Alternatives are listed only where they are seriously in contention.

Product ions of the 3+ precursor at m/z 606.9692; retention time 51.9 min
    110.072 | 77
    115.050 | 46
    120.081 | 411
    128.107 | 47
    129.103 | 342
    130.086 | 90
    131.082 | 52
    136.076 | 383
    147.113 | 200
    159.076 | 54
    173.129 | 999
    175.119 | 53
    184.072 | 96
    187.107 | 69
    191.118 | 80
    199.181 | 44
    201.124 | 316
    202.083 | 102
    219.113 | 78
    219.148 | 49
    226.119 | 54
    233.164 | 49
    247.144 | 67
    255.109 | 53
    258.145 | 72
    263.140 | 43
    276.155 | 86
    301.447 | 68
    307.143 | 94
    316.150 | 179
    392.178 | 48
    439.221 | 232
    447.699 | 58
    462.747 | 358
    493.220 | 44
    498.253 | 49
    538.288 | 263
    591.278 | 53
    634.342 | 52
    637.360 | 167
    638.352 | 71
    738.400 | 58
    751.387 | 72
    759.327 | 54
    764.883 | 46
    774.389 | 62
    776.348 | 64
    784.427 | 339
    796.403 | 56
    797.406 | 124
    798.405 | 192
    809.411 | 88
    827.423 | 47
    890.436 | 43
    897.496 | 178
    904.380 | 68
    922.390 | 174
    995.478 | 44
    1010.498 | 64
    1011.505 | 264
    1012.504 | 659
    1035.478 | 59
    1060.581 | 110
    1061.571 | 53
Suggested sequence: GGSAEDNKYIFVVYEK, probability 99%
Chemical formula: C83H123N19O27
Error: +1.2 ppm
Share of listed intensity explained: 40%
Backbone bonds with an ion: 10 of 15
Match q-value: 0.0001
Protein: Sialidase-1 (neu1, Q1LWP9)
Position in protein: 348-363
Species: Danio rerio
Measured neutral mass: 1817.886 Da
Order taken from the database: A4-K8
Labelled peaks: y1 147.113, y2 276.155, y3 439.221, y4 538.288, y5 637.360, y6 784.427, y8 1060.581, y13²⁺ 809.411, b2 115.050, b3 202.083, b8 759.327, b9 922.390, b10 1035.478, y1-H2O 129.103, y1-NH3 130.086, y2-H2O 258.145, y12-H2O²⁺ 764.883, b3-H2O 184.072, b4-H2O 255.109, b9-H2O 904.380, Imm-F 120.081, Imm-Y 136.076

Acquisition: The biological source of the sample is Danio rerio. Recorded for this sample: material: gastrointestinal tract. Proteins were digested with trypsin. Which instrument and fragmentation? Q Exactive HF and HCD.